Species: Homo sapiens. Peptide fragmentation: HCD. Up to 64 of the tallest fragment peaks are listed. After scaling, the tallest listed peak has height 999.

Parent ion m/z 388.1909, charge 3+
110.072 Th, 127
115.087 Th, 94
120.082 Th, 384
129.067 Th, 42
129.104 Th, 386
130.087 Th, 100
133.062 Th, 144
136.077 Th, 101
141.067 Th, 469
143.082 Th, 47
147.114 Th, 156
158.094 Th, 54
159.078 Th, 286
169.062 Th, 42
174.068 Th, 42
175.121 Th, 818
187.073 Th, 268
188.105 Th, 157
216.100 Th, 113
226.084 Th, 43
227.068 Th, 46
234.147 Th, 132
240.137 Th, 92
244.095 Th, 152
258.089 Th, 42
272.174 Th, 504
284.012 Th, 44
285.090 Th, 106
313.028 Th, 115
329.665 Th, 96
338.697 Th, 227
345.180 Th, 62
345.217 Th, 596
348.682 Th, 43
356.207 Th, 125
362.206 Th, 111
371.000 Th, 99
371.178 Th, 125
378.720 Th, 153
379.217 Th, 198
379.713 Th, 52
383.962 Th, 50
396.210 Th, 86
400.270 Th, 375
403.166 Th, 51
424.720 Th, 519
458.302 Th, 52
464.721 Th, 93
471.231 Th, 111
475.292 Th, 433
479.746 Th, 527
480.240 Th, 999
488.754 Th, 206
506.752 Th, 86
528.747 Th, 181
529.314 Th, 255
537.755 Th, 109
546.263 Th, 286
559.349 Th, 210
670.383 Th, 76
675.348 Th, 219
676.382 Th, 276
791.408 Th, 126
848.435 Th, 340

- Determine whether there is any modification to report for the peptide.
  Negative.

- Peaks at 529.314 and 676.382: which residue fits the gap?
  The spacing of 147.068 matches phenylalanine (F), whose residue mass is 147.068.

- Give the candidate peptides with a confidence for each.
  ADQGDFEKPR
Assignment confidence: very strong, 99%

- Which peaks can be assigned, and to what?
  120.082  F immonium
158.094  y1-NH3
159.078  a2
169.062  b2-H2O
175.121  y1
187.073  b2
216.100  internal DQ-CO
244.095  internal DQ
272.174  y2
338.697  y5 2+
396.210  y6 2+
400.270  y3
424.720  y7 2+
479.746  y8-H2O 2+
480.240  y8-NH3 2+
488.754  y8 2+
529.314  y4
537.755  y9-NH3 2+
546.263  y9 2+
676.382  y5
791.408  y6
848.435  y7

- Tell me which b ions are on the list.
  b2.

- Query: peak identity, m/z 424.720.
  m/z 424.720, ion y7 2+, the last 7 residues (GDFEKPR), charge 2+.

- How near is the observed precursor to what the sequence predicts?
  The expected m/z is 388.1878, making the error +8.1 ppm.

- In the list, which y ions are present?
  y1, y2, y3, y4, y5, y6, y7, y8 and y9.